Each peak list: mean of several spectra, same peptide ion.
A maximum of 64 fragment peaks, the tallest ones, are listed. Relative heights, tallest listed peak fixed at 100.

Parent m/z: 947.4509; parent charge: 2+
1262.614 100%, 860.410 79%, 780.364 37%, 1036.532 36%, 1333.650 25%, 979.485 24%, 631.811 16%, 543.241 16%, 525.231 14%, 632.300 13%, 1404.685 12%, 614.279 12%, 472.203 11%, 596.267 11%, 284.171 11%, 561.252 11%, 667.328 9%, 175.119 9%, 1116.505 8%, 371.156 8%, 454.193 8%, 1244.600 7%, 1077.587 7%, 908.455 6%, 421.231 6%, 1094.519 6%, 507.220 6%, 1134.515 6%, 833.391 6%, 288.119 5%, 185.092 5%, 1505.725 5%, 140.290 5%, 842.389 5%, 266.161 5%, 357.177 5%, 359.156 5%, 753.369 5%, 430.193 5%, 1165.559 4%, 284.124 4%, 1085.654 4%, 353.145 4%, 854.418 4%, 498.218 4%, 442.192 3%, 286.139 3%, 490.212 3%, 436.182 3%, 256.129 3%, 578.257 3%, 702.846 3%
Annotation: 284.171 = y2 +HK; 421.231 = y3 +H; 780.364 = y6 +PMM; 908.455 = y7 +K; 979.485 = y8 +A; 1094.519 = y9 +D; 1165.559 = y10 +A; 1262.614 = y11 +P; 631.811 = y11^2+; 1333.650 = y12 +A; 667.328 = y12^2+; 1404.685 = y13 +A; 702.846 = y13^2+; 1505.725 = y14 +T; 753.369 = y14^2+; 854.418 = y16^2+ +TT; 288.119 = b3 +ADT; 490.212 = b5 +TT; 561.252 = b6 +A; 266.161 = y2-H2O; 1244.600 = y11-H2O; 371.156 = b4-H2O; 472.203 = b5-H2O; 543.241 = b6-H2O; 614.279 = b7-H2O; 284.124 = PAD internal
Ranked matches:
#1 ADTTTAAPADAKPMMHHK [0.99]
Calculated monoisotopic mass: 1892.8873 Da
Organism: Escherichia coli
Order not shown by the fragments: A1-D2, P13-M15, H17-K18

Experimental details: The sample material stems from Escherichia coli. Fragmentation | HCD.